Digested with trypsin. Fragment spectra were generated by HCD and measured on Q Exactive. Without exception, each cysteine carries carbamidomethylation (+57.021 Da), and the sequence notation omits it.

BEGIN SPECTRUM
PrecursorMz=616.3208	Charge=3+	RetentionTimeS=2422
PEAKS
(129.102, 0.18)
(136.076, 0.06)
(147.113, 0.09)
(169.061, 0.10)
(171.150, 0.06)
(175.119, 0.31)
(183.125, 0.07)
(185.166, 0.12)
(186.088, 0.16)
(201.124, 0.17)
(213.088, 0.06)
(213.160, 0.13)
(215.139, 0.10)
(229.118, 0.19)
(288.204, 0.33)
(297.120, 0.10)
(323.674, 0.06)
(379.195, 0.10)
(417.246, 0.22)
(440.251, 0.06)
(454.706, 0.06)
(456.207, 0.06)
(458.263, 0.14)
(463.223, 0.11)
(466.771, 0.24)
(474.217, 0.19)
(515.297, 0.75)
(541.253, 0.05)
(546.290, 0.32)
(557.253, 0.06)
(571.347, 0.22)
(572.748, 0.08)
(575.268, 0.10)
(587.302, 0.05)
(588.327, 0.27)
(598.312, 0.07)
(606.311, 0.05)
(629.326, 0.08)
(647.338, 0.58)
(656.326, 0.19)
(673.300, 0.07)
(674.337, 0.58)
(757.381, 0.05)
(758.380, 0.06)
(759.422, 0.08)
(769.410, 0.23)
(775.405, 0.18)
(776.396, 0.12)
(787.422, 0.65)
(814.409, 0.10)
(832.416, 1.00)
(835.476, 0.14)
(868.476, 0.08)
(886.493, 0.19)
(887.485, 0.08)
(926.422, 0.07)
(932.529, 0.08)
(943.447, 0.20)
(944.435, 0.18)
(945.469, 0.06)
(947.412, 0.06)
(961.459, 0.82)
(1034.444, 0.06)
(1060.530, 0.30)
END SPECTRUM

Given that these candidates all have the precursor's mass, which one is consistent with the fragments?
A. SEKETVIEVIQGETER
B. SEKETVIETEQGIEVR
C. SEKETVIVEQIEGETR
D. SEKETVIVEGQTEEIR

SEKETVIVEGQTEEIR, labeled D. b and y ions with a match: 8 for A, 7 for B, 10 for C and 13 for D.

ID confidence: 99%
Matched peaks:
| m/z | ion |
|---|---|
| 175.119 | y1 |
| 185.166 | internal VI-CO |
| 186.088 | internal GQ |
| 201.124 | internal TV |
| 213.160 | internal VI |
| 229.118 | internal VE |
| 288.204 | y2 |
| 379.195 | y6-H2O++ |
| 417.246 | y3 |
| 456.207 | b4-H2O |
| 458.263 | internal KETV |
| 474.217 | b4 |
| 546.290 | y4 |
| 557.253 | b5-H2O |
| 575.268 | b5 |
| 629.326 | y5-H2O |
| 647.338 | y5 |
| 656.326 | b6-H2O |
| 674.337 | b6 |
| 757.381 | y6-H2O |
| 759.422 | a7 |
| 769.410 | b7-H2O |
| 787.422 | b7 |
| 814.409 | y7-H2O |
| 832.416 | y7 |
| 868.476 | b8-H2O |
| 886.493 | b8 |
| 943.447 | y8-H2O |
| 944.435 | y8-NH3 |
| 961.459 | y8 |
| 1060.530 | y9 |